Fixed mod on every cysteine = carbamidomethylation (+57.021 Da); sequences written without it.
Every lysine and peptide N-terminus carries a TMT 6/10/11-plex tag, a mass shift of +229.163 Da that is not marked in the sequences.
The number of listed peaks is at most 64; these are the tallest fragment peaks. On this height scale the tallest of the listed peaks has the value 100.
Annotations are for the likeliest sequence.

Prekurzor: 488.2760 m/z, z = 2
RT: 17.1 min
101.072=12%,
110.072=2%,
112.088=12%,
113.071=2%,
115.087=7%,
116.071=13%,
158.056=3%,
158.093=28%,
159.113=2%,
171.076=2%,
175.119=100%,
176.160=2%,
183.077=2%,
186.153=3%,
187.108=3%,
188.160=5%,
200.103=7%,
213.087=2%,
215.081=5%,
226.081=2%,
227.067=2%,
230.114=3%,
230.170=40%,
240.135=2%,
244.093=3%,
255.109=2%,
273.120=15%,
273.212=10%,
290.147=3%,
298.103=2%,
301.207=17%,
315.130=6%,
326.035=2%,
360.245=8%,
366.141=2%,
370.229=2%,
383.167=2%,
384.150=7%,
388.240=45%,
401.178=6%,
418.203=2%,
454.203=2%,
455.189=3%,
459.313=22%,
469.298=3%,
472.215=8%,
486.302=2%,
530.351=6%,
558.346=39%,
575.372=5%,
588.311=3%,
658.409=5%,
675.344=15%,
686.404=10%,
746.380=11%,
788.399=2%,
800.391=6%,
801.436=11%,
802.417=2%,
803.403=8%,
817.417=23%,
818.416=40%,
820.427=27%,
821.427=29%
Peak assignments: y1 = 175.119, y2 = 290.147, y3 = 418.203, y5 = 588.311, y6 = 675.344, b1 = 301.207, b2 = 388.240, b4 = 558.346, b5 = 686.404, b6 = 801.436, y1-NH3 = 158.093, y2-NH3 = 273.120, y3-NH3 = 401.178, y4-NH3 = 472.215, b2-H2O = 370.229, b3-H2O = 469.298, a1 = 273.212, a2 = 360.245, a3 = 459.313, a4 = 530.351, a5 = 658.409, int. SV-CO = 159.113, int. SV = 187.108, int. AQ = 200.103, int. QD = 244.093, int. AQD = 315.130, imm(Q) = 101.072, imm(R-NH3) = 112.088, intact tag = 230.170
Best candidate: ASVAQDR
Posterior probability: 98%
Close rivals: none
Elemental formula: C37[13C]4H71N12[15N]O14; Backbone bonds with an ion: 5 of 6; Observed mass: 974.537 Da

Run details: Taxon: Mus musculus. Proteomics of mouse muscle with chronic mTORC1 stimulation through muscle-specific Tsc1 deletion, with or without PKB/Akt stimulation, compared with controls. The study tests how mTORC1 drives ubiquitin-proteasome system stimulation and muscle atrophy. Sample conditions: material: skeletal muscle. For digestion, trypsin was used. Analysis was carried out on Q Exactive HF.